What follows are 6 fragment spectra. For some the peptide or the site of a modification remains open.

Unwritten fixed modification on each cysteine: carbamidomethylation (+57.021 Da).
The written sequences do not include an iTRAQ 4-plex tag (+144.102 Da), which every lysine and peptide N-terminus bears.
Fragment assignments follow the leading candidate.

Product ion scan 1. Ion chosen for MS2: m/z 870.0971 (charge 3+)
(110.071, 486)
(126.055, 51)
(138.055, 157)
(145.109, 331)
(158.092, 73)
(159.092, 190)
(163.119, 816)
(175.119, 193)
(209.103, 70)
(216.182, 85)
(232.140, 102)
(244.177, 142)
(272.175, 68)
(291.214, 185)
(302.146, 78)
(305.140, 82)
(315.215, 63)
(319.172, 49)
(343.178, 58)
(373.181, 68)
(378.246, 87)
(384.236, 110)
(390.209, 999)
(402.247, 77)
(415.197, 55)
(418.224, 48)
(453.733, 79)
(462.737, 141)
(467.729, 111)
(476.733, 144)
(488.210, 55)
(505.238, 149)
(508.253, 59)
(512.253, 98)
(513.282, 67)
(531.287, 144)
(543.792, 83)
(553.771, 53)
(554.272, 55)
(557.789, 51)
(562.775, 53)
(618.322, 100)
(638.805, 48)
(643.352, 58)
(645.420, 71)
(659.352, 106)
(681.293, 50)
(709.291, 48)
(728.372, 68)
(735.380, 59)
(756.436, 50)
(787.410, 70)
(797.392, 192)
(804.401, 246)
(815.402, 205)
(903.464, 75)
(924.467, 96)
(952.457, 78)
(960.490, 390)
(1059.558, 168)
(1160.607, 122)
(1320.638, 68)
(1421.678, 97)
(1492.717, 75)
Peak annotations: -
Possible peptides: not identified

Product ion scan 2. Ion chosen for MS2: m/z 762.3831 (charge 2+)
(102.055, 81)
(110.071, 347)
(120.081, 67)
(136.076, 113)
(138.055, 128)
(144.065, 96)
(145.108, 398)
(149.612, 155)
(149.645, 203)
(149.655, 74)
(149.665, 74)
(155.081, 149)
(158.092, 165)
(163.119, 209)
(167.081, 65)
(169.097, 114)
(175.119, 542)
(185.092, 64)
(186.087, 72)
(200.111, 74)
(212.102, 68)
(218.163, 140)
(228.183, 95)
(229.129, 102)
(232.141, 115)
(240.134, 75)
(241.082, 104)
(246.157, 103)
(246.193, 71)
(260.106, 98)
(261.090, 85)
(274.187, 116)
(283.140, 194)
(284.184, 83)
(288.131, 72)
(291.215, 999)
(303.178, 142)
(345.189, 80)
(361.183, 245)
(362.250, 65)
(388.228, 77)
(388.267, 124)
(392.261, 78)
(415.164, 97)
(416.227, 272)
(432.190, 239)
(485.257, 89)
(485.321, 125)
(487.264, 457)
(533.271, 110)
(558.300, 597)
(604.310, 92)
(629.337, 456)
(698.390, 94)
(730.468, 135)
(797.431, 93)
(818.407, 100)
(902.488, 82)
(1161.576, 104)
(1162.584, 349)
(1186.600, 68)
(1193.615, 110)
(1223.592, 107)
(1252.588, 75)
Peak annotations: -
Possible peptides: none found

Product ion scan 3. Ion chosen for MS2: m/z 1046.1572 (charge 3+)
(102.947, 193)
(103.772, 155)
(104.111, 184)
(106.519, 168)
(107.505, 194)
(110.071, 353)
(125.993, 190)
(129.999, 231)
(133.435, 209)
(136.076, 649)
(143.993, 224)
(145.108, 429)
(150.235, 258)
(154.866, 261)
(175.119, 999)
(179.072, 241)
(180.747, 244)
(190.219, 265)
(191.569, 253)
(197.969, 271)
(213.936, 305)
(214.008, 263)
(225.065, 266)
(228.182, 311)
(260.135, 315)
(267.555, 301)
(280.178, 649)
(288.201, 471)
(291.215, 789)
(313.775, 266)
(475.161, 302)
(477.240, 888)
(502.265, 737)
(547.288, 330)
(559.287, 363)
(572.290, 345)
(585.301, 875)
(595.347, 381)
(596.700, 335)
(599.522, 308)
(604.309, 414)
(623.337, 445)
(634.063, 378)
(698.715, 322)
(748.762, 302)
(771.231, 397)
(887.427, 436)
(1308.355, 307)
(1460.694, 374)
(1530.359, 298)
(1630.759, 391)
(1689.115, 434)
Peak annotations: -
Possible peptides: none found

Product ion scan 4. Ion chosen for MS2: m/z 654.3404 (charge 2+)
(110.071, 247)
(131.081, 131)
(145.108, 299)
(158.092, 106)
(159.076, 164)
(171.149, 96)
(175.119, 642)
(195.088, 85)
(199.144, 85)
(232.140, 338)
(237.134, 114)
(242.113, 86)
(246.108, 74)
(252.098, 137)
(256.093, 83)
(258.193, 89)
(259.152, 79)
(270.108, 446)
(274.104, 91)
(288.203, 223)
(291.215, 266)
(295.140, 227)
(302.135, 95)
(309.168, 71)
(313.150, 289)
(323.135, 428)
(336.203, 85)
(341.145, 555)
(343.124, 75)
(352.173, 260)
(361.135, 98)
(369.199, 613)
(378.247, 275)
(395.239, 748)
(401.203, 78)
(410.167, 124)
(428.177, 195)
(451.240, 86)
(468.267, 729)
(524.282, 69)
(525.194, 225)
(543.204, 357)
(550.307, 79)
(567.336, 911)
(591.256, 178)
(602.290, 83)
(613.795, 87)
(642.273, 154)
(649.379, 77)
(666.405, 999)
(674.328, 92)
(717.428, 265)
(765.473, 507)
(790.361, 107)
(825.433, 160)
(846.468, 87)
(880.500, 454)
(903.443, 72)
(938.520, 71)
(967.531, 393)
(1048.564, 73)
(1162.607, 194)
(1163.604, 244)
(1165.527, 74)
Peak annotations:
| m/z | ion |
|---|---|
| 291.215 | y(1)+ +K |
| 378.247 | y(2)+ +S |
| 717.428 | y(5)+ +PEL |
| 591.256 | b(4)+ |
| 145.108 | cleaved tag |
Possible peptides:
1. MEADPELSK (long shot)

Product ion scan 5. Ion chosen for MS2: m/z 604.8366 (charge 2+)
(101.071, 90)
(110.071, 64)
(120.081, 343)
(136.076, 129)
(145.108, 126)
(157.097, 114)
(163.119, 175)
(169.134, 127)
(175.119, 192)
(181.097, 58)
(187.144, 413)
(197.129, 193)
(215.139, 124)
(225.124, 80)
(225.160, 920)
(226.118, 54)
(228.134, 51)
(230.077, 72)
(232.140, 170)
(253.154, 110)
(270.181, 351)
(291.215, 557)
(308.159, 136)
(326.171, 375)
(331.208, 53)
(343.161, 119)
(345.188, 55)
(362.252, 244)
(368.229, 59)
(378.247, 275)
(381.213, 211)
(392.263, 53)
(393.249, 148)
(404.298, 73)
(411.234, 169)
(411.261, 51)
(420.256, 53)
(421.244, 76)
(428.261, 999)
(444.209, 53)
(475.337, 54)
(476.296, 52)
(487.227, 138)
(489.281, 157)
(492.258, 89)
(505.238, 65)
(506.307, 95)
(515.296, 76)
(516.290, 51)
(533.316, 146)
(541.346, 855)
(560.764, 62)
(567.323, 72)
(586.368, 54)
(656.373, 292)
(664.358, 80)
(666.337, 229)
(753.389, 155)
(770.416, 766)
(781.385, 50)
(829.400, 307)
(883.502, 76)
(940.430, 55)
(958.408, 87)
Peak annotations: -
Possible peptides: unidentified

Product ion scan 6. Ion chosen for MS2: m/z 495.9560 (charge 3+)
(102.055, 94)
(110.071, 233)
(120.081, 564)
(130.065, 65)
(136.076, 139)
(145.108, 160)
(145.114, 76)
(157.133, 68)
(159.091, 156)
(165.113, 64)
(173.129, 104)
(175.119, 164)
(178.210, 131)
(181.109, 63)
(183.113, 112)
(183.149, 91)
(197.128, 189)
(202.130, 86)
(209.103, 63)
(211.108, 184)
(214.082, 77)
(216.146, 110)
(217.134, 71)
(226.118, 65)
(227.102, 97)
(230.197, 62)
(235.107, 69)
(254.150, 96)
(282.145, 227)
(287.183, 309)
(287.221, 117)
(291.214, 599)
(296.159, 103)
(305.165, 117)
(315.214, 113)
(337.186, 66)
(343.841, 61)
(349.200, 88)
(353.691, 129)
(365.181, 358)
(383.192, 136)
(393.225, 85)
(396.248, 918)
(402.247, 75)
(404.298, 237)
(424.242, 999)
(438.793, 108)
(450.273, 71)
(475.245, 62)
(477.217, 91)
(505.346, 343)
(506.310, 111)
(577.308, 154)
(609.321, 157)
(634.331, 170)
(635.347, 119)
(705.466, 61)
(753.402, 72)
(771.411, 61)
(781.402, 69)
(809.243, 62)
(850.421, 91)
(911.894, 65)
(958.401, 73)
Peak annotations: -
Possible peptides: not identified

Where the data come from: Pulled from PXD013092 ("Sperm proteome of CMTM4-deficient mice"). This one is from Mus musculus. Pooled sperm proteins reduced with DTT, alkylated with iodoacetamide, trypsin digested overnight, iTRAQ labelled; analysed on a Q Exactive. Sample details: material: sperm; itraq mix: Cmtm4 knockout and wild type. Protein digestion was performed with trypsin. These spectra were measured on Q Exactive.